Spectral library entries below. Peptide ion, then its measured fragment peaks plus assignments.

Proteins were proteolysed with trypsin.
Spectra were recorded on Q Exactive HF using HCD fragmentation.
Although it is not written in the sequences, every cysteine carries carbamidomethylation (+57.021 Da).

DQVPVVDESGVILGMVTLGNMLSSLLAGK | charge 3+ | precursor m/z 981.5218
> 120.081; 82
> 129.102; 104 y1-H2O
> 130.086; 38 y1-NH3
> 133.061; 181
> 136.076; 92
> 147.113; 84 y1
> 159.092; 30
> 169.133; 92 int VP-CO
> 183.113; 36 int VT-H2O
> 186.124; 33 y2-H2O
> 187.108; 36 y2-NH3
> 187.145; 37 int TL-CO
> 197.129; 110 int VP
> 199.181; 30
> 201.124; 50 int VT
> 204.134; 238 y2
> 215.140; 38 int TL
> 216.099; 53 a2
> 226.083; 49 b2-H2O
> 227.066; 93 b2-NH3
> 244.093; 999 b2
> 275.171; 182 y3
> 289.086; 35
> 296.196; 68 int VPV
> 298.140; 32
> 343.161; 254 b3
> 344.157; 33
> 360.161; 32
> 371.177; 32
> 388.155; 83
> 388.256; 73 y4
> 411.223; 105 int PVVD
> 420.220; 32
> 488.198; 37
> 517.194; 106
> 539.284; 29 b5
> 540.272; 45
> 588.379; 48 y6
> 630.274; 59
> 638.353; 35 b6
> 675.405; 106 y7
> 684.320; 44
> 755.393; 35
> 783.388; 122
> 788.497; 88 y8
> 882.443; 34
> 893.449; 34
> 896.474; 122
> 919.514; 38
> 1009.563; 70
> 1026.477; 37 b10
> 1033.573; 71 y10
> 1051.520; 44
> 1066.579; 95
> 1090.591; 234 y11
> 1125.540; 54 b11
> 1197.620; 37
> 1203.674; 72 y12
> 1292.667; 31
> 1304.721; 125 y13
> 1403.806; 52 y14
> 1404.793; 33
> 1591.858; 60 y16
> 1704.933; 31 y17
Chance of being right: 99%

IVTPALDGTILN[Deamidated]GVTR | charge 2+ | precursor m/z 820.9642
> 120.081; 446
> 129.102; 390
> 130.086; 134
> 136.076; 912
> 141.102; 381 int PA-CO
> 147.113; 264
> 155.081; 84
> 157.133; 100
> 159.092; 157
> 169.097; 722 int PA
> 171.113; 184 int TP-CO
> 173.129; 137 int VT-CO
> 175.119; 372 y1
> 185.165; 813 a2
> 186.088; 96
> 187.144; 237 int TI-CO
> 197.129; 104 int TI-H2O
> 199.108; 218 int TP
> 201.124; 246 int VT
> 213.160; 999 b2
> 215.139; 237 int TI
> 223.108; 75
> 228.135; 77
> 230.081; 148
> 233.094; 75
> 243.135; 89
> 244.093; 79
> 249.160; 113
> 252.135; 89 int TPA-H2O
> 261.158; 92
> 270.145; 354 int TPA
> 282.182; 276 int PAL
> 314.209; 218 b3
> 320.125; 195
> 397.209; 374 int PALD
> 432.258; 989 y4
> 433.267; 116
> 498.258; 109
> 502.228; 82
> 537.310; 110
> 547.285; 627 y5
> 555.278; 84 int PALDGT
> 650.363; 81
> 660.368; 519 y6
> 664.364; 154 y13^2+
> 709.354; 119
> 773.451; 309 y7
> 874.505; 168 y8
> 900.489; 82
> 931.522; 880 y9
> 976.521; 121
> 982.463; 141
> 1013.564; 92
> 1028.541; 89 y10-H2O
> 1046.549; 938 y10
> 1095.549; 85
> 1126.651; 120
> 1159.634; 529 y11
> 1190.645; 104
> 1230.670; 339 y12
> 1256.661; 90
> 1327.721; 877 y13
> 1329.699; 77
> 1428.771; 209 y14
Chance of being right: 99%